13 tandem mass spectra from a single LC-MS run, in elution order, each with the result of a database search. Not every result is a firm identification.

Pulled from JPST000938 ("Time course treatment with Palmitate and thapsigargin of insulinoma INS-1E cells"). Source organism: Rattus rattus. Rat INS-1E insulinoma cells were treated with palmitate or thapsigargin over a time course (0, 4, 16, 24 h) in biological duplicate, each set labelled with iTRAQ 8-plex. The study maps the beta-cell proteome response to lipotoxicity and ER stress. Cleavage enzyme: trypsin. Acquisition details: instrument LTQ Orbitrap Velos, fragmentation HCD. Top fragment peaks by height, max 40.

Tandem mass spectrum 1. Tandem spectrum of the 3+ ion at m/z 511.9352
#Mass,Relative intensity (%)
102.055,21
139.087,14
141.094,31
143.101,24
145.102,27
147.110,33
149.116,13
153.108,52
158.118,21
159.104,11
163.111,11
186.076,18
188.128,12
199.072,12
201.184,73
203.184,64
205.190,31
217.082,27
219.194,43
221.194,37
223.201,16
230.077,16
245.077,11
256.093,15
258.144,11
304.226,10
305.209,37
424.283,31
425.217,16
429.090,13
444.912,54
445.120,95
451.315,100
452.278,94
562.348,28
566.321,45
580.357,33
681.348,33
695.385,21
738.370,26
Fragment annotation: no ion series assigned
Putative peptide: unidentified

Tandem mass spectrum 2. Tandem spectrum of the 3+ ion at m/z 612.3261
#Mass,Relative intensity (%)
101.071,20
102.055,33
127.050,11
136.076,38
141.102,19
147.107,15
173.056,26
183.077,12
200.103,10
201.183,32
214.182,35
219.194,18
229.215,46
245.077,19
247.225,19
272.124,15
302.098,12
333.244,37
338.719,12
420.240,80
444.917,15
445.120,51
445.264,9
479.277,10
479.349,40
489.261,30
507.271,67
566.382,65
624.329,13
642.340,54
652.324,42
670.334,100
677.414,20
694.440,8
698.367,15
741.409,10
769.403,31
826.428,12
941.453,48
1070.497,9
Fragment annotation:
y5	489.261
b2 +(+304.21)-AM	507.271
y7-NH3	741.409
a2	479.277
Putative peptide: (+304.21)-AMMSNTHRLSAGVR (possible)

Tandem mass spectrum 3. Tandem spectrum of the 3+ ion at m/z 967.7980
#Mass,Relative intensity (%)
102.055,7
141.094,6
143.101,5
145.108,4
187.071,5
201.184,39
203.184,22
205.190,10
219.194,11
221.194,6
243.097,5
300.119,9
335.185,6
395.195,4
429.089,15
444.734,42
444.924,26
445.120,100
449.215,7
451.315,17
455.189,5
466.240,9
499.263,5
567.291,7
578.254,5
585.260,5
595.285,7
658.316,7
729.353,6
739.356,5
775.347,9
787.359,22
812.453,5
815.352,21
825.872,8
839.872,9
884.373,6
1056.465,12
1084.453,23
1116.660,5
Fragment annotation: no ion series assigned
Putative peptide: no reliable match

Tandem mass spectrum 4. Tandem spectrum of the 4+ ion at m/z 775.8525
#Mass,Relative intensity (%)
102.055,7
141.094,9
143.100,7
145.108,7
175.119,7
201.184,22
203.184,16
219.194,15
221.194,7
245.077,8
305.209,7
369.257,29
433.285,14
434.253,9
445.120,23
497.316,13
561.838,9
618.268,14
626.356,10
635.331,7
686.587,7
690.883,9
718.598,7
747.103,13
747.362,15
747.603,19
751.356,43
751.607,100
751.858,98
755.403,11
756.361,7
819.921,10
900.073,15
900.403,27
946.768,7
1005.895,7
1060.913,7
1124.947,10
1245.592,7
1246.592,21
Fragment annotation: no ion series assigned
Putative peptide: no confident match

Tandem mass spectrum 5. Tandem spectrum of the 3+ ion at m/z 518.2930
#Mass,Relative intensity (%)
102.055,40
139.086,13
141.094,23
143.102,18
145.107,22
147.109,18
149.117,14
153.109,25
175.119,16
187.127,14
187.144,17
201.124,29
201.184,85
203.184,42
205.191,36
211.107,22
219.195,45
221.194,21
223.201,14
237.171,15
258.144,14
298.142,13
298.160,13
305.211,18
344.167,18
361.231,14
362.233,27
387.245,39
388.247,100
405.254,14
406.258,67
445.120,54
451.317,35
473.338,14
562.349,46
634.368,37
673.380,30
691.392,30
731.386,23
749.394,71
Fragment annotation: no ion series assigned
Putative peptide: no confident match

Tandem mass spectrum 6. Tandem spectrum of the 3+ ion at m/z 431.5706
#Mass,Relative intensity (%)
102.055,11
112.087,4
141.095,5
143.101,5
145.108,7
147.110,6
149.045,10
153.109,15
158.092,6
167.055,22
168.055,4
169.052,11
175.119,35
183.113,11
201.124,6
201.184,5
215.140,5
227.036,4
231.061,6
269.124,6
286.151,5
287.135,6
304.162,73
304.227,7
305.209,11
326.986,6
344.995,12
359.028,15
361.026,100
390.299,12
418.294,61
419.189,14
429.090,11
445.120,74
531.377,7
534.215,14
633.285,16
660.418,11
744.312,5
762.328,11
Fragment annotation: no ion series assigned
Putative peptide: none found

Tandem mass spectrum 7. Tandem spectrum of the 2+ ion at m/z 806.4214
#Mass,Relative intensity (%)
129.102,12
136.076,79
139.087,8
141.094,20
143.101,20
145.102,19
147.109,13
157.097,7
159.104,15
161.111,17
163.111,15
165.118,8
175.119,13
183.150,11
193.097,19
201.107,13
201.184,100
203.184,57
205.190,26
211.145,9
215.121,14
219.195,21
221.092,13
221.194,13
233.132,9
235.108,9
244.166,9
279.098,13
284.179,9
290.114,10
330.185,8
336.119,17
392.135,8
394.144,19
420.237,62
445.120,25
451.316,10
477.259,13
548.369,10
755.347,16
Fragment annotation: no ion series assigned
Putative peptide: no peptide assigned

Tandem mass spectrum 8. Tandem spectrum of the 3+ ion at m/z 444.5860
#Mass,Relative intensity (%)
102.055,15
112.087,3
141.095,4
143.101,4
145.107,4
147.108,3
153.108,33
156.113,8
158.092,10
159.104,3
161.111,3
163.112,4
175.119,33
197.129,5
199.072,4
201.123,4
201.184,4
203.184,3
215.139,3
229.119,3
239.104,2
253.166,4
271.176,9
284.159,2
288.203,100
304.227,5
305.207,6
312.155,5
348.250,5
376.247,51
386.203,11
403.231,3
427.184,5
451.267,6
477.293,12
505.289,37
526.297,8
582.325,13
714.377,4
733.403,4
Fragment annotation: no ion series assigned
Putative peptide: no confident match

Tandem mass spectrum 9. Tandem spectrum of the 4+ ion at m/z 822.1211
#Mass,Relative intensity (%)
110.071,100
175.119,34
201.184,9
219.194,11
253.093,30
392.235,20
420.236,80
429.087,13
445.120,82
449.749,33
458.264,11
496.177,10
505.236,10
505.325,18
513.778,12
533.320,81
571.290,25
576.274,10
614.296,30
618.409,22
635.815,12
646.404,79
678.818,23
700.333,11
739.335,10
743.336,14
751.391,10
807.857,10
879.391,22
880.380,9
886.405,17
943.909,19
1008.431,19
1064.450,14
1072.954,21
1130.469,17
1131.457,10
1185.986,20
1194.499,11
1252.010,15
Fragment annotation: no ion series assigned
Putative peptide: none found

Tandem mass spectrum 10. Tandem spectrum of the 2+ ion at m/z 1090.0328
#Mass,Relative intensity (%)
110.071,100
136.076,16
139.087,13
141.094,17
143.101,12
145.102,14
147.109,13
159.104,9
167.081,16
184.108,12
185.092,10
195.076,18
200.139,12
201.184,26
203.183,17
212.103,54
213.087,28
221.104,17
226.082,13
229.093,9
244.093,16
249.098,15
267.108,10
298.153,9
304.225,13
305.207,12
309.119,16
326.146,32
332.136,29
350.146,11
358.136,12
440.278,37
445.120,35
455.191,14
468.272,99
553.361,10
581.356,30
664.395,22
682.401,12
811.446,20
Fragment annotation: no ion series assigned
Putative peptide: unassigned

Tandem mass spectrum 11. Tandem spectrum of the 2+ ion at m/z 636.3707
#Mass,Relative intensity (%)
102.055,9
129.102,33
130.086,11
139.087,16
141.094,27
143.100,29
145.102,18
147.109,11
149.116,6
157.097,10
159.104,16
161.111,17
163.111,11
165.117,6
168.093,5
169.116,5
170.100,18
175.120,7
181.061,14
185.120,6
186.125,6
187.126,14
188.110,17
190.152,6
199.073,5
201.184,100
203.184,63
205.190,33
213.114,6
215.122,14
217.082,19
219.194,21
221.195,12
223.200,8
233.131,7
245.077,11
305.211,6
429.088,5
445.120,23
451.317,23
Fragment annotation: no ion series assigned
Putative peptide: not identified

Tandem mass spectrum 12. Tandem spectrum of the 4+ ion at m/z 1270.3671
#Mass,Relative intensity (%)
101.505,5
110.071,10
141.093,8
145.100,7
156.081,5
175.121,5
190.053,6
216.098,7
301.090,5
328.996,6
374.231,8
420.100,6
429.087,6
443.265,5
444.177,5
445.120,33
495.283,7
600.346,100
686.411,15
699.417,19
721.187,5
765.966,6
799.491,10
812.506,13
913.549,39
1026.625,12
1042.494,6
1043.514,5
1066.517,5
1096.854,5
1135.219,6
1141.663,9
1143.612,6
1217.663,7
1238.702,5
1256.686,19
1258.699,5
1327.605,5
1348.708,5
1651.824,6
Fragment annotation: no ion series assigned
Putative peptide: none found

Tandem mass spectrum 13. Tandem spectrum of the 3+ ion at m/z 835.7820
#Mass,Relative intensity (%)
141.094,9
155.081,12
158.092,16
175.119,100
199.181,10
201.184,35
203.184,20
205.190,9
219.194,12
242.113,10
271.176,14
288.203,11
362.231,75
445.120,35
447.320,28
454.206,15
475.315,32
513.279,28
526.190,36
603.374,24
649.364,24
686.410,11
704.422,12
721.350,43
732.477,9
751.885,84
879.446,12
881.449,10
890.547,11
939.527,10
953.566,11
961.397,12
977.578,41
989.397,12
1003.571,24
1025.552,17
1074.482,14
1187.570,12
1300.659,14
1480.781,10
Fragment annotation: no ion series assigned
Putative peptide: unidentified